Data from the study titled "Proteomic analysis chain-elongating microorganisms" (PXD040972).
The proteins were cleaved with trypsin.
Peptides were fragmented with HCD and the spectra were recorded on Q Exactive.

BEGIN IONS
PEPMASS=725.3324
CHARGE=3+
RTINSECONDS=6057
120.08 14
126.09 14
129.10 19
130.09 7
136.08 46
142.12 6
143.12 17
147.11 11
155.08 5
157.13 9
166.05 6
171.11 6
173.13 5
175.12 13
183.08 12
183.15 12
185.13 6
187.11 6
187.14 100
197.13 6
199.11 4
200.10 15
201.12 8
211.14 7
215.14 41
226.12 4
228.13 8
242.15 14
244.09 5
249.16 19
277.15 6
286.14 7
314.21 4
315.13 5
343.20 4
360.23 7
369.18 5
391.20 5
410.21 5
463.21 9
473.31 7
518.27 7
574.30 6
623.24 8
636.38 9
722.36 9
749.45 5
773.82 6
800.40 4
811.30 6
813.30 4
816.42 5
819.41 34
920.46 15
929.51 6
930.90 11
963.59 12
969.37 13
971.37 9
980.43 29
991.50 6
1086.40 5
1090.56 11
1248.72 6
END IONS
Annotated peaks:
- 175.12: y1 +R
- 463.21: y4 +GAC(+57.02)
- 623.24: y5 +C(+57.02)
- 811.30: y7 +GM
- 969.37: y9 +GT
- 773.82: y14^2
- 930.90: y17^2 +SLN
- 980.43: y18^2 +V
- 215.14: b2 +TI
- 314.21: b3 +V
- 197.13: b2-H2O
- 187.14: a2
Ranked matches:
* TIVSLNPIMVDGTGMC(+57.02)GAC(+57.02)R and a sodium ion in place of a proton (+21.982 Da), position not fixed by the fragments [low, 40%]
Precursor neutral mass: 2172.975 Da